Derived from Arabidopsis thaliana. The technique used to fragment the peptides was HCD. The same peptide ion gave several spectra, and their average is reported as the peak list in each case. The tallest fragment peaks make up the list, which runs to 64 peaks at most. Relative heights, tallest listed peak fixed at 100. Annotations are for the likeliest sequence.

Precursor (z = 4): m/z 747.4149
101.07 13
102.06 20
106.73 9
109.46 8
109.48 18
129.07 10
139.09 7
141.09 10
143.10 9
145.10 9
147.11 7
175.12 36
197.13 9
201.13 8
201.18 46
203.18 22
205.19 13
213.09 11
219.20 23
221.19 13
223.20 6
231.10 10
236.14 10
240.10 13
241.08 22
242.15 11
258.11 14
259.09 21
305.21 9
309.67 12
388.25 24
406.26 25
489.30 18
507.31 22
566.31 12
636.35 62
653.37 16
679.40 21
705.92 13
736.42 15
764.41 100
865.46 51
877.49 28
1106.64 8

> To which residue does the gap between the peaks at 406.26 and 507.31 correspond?
Spacing 101.05 -> threonine (T), residue mass 101.05.

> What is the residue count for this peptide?
20 residues long.

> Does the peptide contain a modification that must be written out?
Yes. To report: an iTRAQ 8-plex tag on the N-terminus and an iTRAQ 8-plex tag on K13.

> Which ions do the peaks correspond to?
175.12 -> y1 +R | 566.31 -> y4 +FML | 679.40 -> y5 +L | 865.46 -> y7 +GE | 705.92 -> y9²⁺ +LK(+304.21) | 406.26 -> b1 +(+304.21)-T | 507.31 -> b2 +T | 636.35 -> b3 +E | 764.41 -> b4 +Q | 877.49 -> b5 +L | 489.30 -> b2-H2O | 736.42 -> a4 | 213.09 -> internal TE-H2O | 231.10 -> internal TE | 240.10 -> internal EQ-H2O | 241.08 -> internal EE-H2O | 242.15 -> internal QL | 258.11 -> internal EQ | 259.09 -> internal EE | 101.07 -> Imm-Q | 102.06 -> Imm-E | 305.21 -> cleaved tag

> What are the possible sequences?
1. (+304.21)-TTEQLQEEVVDLK(+304.21)GELFMLR	very strong, 99%

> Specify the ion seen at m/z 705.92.
m/z 705.92 is assigned as y9²⁺, that is, the last 9 residues (LKGELFMLR), charge 2+.

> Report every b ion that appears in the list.
b1, b2, b3, b4 and b5.

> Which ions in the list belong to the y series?
y1, y4, y5, y7 and y9.